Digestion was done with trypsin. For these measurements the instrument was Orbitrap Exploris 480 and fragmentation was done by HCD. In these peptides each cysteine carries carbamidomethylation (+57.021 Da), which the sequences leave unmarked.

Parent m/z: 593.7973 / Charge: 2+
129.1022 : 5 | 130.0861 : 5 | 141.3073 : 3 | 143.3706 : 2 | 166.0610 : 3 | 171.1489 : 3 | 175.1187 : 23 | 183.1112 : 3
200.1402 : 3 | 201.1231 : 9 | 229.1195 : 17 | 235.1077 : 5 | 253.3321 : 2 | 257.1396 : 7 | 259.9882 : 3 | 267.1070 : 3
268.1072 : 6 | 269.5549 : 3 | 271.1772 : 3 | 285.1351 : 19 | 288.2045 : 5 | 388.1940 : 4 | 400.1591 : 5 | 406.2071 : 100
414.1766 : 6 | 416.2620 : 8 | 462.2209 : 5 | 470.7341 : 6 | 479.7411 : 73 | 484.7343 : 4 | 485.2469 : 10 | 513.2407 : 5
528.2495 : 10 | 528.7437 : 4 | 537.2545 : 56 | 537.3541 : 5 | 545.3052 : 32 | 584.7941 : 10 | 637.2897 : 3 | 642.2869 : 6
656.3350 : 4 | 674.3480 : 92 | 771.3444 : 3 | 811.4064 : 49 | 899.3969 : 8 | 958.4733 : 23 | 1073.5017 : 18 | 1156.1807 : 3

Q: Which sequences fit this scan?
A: {"IDFHEEQIR": 0.99}

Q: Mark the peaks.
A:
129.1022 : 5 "?" | 130.0861 : 5 "?" | 141.3073 : 3 "?" | 143.3706 : 2 "?" | 166.0610 : 3 "?" | 171.1489 : 3 "?" | 175.1187 : 23 "y1" | 183.1112 : 3 "?"
200.1402 : 3 "?" | 201.1231 : 9 "a2" | 229.1195 : 17 "b2" | 235.1077 : 5 "?" | 253.3321 : 2 "?" | 257.1396 : 7 "FH-CO internal" | 259.9882 : 3 "?" | 267.1070 : 3 "HE internal"
268.1072 : 6 "?" | 269.5549 : 3 "?" | 271.1772 : 3 "y2-NH3" | 285.1351 : 19 "FH internal" | 288.2045 : 5 "y2" | 388.1940 : 4 "?" | 400.1591 : 5 "DFH internal" | 406.2071 : 100 "y6²⁺"
414.1766 : 6 "FHE internal" | 416.2620 : 8 "y3" | 462.2209 : 5 "?" | 470.7341 : 6 "y7-H2O²⁺" | 479.7411 : 73 "y7²⁺" | 484.7343 : 4 "?" | 485.2469 : 10 "?" | 513.2407 : 5 "b4"
528.2495 : 10 "y8-H2O²⁺" | 528.7437 : 4 "y8-NH3²⁺" | 537.2545 : 56 "y8²⁺" | 537.3541 : 5 "?" | 545.3052 : 32 "y4" | 584.7941 : 10 "prec-H2O²⁺" | 637.2897 : 3 "?" | 642.2869 : 6 "b5"
656.3350 : 4 "y5-H2O" | 674.3480 : 92 "y5" | 771.3444 : 3 "?" | 811.4064 : 49 "y6" | 899.3969 : 8 "b7" | 958.4733 : 23 "y7" | 1073.5017 : 18 "y8" | 1156.1807 : 3 "?"

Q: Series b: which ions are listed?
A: b2, b4, b5 and b7.

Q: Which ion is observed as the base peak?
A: The signal at m/z 406.2071 corresponds to y6²⁺, namely the last 6 residues (HEEQIR), charge 2+.

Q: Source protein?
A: ATP synthase F1 subunit epsilon (RvY_18465-1, A0A1D1WBA4, Ramazzottius varieornatus), residues 83 to 91.